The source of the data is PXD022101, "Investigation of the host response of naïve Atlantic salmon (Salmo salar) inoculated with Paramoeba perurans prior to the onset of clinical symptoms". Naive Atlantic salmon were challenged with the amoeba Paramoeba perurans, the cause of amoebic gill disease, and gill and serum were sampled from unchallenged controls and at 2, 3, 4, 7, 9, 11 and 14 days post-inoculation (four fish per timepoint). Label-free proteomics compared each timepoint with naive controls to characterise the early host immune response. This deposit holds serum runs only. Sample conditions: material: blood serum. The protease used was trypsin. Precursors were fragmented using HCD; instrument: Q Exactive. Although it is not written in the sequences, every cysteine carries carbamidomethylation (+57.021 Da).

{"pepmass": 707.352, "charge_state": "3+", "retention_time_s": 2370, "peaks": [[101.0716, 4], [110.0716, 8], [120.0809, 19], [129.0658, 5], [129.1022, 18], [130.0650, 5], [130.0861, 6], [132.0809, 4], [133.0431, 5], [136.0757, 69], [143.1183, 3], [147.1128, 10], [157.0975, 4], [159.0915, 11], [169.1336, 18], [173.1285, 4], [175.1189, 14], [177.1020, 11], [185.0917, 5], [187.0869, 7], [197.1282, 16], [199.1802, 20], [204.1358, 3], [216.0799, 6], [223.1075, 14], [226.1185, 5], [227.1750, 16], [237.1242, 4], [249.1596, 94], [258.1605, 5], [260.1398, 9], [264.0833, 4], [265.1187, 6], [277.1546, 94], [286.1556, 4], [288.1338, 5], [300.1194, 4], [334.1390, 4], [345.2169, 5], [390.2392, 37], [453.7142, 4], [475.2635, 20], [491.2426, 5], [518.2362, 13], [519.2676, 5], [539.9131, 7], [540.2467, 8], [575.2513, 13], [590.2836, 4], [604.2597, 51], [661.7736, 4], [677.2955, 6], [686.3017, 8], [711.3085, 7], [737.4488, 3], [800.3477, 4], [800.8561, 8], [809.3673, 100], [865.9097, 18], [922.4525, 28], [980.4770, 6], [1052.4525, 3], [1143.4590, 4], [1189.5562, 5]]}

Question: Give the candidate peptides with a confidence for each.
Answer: YILLPVVDGDECRDSVNR
Certainty: almost certain

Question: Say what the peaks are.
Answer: 809.3673 = y14++, 277.1546 = b2, 249.1596 = a2, 136.0757 = Imm-Y, 604.2597 = y10++, 390.2392 = b3, 922.4525 = y16++, 475.2635 = y4, 199.1802 = internal-IL-CO, 865.9097 = y15++, 169.1336 = internal-PV-CO, 197.1282 = internal-PV, 227.1750 = internal-IL, 175.1189 = y1, 518.2362 = y8++, 800.8561 = y14-NH3++, 711.3085 = y12++, 133.0431 = Imm-C(cam), 661.7736 = y11++, 590.2836 = y5, 453.7142 = y7++